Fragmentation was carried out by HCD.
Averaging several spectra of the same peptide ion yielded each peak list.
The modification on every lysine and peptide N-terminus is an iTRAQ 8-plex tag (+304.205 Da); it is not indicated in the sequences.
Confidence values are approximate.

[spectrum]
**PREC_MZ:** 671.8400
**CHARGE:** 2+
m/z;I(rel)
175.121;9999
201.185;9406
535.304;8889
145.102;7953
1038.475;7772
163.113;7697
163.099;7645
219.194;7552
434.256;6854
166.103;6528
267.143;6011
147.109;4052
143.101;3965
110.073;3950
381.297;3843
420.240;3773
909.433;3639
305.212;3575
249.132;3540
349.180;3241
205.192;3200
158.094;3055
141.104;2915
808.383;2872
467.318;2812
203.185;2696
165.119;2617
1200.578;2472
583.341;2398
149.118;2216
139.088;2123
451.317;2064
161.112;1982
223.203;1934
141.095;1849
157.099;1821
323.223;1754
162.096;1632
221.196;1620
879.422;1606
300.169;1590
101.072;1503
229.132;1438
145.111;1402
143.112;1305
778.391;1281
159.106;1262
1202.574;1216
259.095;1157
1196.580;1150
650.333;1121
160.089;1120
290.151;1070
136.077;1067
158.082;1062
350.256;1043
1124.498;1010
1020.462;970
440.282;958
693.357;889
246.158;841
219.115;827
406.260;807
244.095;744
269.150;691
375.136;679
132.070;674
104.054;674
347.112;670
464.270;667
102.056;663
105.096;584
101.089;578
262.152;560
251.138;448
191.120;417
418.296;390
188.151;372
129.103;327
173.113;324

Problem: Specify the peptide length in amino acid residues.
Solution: A total of 9 residues.

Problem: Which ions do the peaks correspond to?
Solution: y1 +R = 175.121 | y2 +A = 246.158 | y4 +FA = 464.270 | y5 +A = 535.304 | y6 +D = 650.333 | y7 +Q = 778.391 | y8 +M = 909.433 | b1 +E = 434.256 | b3 +MQ = 693.357 | b4 +D = 808.383 | b5 +A = 879.422 | y1-NH3 = 158.094 | y2-NH3 = 229.132 | y3-NH3 = 300.169 | a1 = 406.260 | internal-AFA = 290.151 | internal-MQD = 375.136 | Q immonium = 101.072 | E immonium = 102.056 | M immonium = 104.054 | intact tag = 305.212

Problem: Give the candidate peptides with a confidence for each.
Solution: EMQDAFAAR
Probability correct: 99%

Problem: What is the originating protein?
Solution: 3-ketoacyl-CoA thiolase FadA (fadA, P21151), residues 163 to 171.